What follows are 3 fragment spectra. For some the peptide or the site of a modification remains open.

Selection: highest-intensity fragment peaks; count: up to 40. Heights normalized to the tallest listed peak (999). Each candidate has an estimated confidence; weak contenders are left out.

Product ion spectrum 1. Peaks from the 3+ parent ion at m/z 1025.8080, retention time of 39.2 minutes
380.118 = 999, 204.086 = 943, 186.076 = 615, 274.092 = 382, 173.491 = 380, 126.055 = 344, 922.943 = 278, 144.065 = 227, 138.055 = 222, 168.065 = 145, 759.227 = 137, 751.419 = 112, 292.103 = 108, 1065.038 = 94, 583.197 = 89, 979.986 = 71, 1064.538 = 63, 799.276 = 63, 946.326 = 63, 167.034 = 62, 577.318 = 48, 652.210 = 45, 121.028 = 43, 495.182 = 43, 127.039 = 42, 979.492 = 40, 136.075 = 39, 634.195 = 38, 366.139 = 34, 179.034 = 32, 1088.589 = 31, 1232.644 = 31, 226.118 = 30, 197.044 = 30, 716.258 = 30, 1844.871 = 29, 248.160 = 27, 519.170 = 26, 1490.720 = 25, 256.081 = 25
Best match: unassigned

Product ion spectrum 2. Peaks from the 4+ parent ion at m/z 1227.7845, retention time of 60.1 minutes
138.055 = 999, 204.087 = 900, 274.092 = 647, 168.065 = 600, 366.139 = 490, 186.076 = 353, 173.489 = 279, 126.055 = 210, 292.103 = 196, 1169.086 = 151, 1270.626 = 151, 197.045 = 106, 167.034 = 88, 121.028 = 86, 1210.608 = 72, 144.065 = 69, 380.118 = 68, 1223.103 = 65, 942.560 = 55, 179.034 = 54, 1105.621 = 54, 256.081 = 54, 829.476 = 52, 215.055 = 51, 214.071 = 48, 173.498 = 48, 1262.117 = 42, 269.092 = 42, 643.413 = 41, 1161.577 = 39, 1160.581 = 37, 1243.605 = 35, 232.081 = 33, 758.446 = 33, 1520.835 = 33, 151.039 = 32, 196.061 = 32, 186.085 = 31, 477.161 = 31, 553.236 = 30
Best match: NETHATYSNTLYLADEIIIR carrying about 2571 Da of N-glycan of unsettled composition (90%)
Explained peaks:
mz,ion
138.055,oxonium HexNAc fragment
204.087,oxonium HexNAc
274.092,oxonium NeuAc-H2O
168.065,oxonium HexNAc-2H2O
366.139,oxonium HexHexNAc
186.076,oxonium HexNAc-H2O
292.103,oxonium NeuAc
1169.086,Y0^2+
1270.626,Y1^2+
144.065,oxonium HexNAc fragment
942.560,y8
1105.621,y9
829.476,y7
643.413,y5
758.446,y6
1520.835,y13
553.236,b5

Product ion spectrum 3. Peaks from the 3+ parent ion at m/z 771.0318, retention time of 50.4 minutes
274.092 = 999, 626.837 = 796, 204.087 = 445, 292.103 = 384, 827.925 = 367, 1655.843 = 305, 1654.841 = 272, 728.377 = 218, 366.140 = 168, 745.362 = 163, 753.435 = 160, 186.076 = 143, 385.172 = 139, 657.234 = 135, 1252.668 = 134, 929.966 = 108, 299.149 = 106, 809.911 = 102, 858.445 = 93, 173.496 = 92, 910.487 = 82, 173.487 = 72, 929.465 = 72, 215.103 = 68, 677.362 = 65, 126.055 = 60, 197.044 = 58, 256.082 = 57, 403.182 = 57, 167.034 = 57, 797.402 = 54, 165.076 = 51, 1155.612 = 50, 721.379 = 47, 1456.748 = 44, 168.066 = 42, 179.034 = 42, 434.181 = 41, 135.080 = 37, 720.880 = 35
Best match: DVSTPPTVLPDNFPR plus O-linked sugar of composition HexNAc1Hex1NeuAc1 (+656.228 Da), site not determined (90%)
Explained peaks:
mz,ion
274.092,oxonium NeuAc-H2O
626.837,y11^2+
204.087,oxonium HexNAc
292.103,oxonium NeuAc
827.925,Y0^2+
1655.843,Y0 isotope
1654.841,Y0
366.140,oxonium HexHexNAc
745.362,y6
186.076,oxonium HexNAc-H2O
385.172,b4-H2O
657.234,oxonium HexHexNAcNeuAc
1252.668,y11
929.966,Y1^2+ isotope
858.445,y7
910.487,b9
929.465,Y1^2+
215.103,b2
677.362,y12^2+
403.182,b4
797.402,b8
1155.612,y10
721.379,y13^2+ isotope
168.066,oxonium HexNAc-2H2O
720.880,y13^2+

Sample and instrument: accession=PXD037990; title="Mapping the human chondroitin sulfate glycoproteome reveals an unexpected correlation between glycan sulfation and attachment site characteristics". Sampled organism(s): Homo sapiens. Glycoproteomic method development for site-specific sequencing of chondroitin sulfate chains on proteoglycan core proteins from human urine of healthy individuals. Enriched glycopeptides from one urine sample were partially (30 s) or exhaustively (3 h) depolymerized with chondroitinase ABC, and a second sample was treated with heparinase only to analyse intact chondroitin sulfate glycopeptides. Sample conditions: material: urine; clinical group: healthy; extract: strong anion exchange enriched chondroitin sulfate glycopeptides. Cleaved with trypsin. How were the spectra acquired? On Orbitrap Fusion, using HCD.